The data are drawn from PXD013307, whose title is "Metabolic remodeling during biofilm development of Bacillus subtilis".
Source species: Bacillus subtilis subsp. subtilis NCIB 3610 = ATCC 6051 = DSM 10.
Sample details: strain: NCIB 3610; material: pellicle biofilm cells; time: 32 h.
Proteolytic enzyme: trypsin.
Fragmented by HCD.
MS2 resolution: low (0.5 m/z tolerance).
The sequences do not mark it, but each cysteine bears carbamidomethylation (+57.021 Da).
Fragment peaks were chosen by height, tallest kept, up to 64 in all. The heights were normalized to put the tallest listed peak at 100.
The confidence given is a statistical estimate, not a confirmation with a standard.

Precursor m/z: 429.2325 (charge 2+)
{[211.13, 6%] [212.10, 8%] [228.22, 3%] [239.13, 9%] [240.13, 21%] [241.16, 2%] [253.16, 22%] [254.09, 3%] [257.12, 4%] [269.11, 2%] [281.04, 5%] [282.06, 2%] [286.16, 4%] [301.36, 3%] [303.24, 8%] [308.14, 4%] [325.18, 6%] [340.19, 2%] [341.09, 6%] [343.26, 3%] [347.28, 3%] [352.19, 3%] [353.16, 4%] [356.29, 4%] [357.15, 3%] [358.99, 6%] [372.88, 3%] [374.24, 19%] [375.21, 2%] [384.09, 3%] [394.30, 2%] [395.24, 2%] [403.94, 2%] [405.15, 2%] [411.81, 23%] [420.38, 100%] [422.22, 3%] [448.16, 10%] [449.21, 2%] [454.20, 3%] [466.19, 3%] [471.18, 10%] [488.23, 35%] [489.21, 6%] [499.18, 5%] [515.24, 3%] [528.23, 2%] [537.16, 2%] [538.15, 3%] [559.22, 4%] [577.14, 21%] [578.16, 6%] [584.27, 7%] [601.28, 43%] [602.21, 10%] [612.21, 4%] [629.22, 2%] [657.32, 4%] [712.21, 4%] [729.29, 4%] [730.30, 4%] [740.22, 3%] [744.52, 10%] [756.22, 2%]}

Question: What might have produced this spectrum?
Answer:
1) QQLNAQR - 99%

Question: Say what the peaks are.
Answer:
mz,ion
303.24,y2
374.24,y3
488.23,y4
601.28,y5
257.12,b2
286.16,y2-NH3
471.18,y4-NH3
239.13,b2-H2O
240.13,b2-NH3
352.19,b3-H2O
353.16,b3-NH3
466.19,b4-H2O
537.16,b5-H2O
420.38,precursor-H2O++
375.21,y3 isotope
489.21,y4 isotope
602.21,y5 isotope